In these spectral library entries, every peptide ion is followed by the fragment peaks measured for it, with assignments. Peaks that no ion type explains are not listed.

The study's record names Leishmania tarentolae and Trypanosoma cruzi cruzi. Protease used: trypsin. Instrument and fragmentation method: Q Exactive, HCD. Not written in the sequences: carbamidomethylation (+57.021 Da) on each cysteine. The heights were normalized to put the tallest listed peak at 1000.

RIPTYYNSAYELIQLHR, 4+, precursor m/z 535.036
-----
  157.109,76 <y1-H2O>
  159.077,39 <internal SA>
  174.087,52 <internal NS-CO>
  175.119,394 <y1>
  184.072,47 <internal NS-H2O>
  202.083,183 <internal NS>
  207.113,117 <internal AY-CO>
  235.108,101 <internal AY>
  242.197,101 <a2>
  243.133,30 <internal EL>
  253.166,40 <b2-NH3>
  255.110,55 <internal NSA-H2O>
  265.119,122 <internal TY>
  270.193,314 <b2>
  273.120,146 <internal NSA>
  278.114,110 <internal YN>
  293.114,193 <internal YE>
  294.170,41 <y2-H2O>
  312.178,294 <y2>
  322.138,53 <internal SAY>
  364.152,75 <internal AYE>
  390.245,43 <y6++>
  406.198,93 <internal YEL>
  425.262,381 <y3>
  440.298,119 <a4>
  450.282,316 <b4-H2O>
  468.293,597 <b4>
  553.320,533 <y4>
  603.364,383 <a5>
  613.347,67 <b5-H2O>
  631.357,1000 <b5>
  666.405,445 <y5>
  766.424,114 <a6>
  779.489,391 <y6>
  794.422,218 <b6>
  908.538,350 <y7>
  977.477,49 <b8-H2O>
  1071.586,219 <y8>
  1142.639,65 <y9>
  1229.659,50 <y10>
-----
Certainty: secure